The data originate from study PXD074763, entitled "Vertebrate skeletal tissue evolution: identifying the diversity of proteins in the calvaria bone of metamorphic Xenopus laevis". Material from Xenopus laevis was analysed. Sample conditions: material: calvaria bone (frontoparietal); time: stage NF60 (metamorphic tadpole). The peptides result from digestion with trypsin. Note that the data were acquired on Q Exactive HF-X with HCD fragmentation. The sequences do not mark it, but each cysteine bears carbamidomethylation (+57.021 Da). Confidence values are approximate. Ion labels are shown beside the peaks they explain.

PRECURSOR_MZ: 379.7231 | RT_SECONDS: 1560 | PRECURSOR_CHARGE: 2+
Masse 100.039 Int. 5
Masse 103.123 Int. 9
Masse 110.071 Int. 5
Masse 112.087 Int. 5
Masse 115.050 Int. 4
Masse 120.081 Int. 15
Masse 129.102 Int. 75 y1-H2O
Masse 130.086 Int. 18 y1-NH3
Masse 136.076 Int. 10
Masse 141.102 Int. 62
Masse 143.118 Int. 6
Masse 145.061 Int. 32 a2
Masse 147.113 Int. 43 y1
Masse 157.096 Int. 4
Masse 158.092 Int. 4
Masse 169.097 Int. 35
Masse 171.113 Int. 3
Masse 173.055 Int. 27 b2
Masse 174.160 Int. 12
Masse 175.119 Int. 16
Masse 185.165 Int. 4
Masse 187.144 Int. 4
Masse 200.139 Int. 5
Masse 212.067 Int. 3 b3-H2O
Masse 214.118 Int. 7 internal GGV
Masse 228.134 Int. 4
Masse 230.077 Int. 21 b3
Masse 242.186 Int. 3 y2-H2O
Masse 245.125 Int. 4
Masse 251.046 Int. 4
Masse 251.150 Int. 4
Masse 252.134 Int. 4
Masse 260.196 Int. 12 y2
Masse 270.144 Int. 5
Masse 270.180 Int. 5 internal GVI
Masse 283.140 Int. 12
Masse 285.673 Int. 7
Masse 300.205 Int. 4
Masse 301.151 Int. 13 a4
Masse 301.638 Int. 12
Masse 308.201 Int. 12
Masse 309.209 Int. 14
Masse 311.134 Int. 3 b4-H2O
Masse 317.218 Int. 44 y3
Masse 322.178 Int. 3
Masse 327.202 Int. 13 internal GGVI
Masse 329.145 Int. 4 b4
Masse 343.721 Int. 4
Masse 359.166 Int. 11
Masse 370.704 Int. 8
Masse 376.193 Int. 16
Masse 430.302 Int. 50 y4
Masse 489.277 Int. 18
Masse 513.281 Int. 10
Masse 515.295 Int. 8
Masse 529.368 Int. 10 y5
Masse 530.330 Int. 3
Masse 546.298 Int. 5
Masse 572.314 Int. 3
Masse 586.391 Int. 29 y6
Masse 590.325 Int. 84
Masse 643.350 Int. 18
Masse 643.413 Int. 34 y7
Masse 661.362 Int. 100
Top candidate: N[+0.9840]GGVIGIK (near certain, 99%)
Molecular formula: C33H59N9O11
Error: -2.3 ppm
Share of listed intensity explained: 43%